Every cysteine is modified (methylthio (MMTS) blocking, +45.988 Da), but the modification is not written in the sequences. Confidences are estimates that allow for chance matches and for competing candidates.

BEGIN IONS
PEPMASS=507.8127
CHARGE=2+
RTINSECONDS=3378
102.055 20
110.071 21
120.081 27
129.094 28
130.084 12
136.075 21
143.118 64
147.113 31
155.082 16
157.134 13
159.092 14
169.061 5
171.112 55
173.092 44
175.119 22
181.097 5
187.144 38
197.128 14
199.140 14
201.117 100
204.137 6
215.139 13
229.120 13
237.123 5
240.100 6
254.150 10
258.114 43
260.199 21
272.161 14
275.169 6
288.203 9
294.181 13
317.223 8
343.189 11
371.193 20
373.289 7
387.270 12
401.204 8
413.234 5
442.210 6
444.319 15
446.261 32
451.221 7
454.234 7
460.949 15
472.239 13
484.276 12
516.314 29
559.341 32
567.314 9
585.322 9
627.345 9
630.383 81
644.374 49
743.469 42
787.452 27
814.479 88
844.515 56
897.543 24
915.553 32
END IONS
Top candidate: VATLADALLK
Confidence: 0.99
Formula: C46H83N11O14; Calculated mass: 1013.6121 Da; Precursor mass error: -1.2 ppm; Bond coverage: 8 of 9; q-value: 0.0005; Measured neutral mass: 1013.611 Da
Peak labels:
630.383,y6+
143.118,a2+
844.515,y8+
171.112,b2+
743.469,y7+
915.553,y9+
559.341,y5+
147.113,y1+
897.543,y9-H2O+
260.199,y2+
371.193,internal LADA
444.319,y4+
272.161,b3+
130.084,y1-NH3+
254.150,b3-H2O+
401.204,internal TLAD

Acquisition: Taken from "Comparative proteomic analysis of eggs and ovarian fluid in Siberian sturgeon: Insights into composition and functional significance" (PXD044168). Source species: Acipenser baerii. Proteins were digested with trypsin. Acquired on Orbitrap Exploris 480.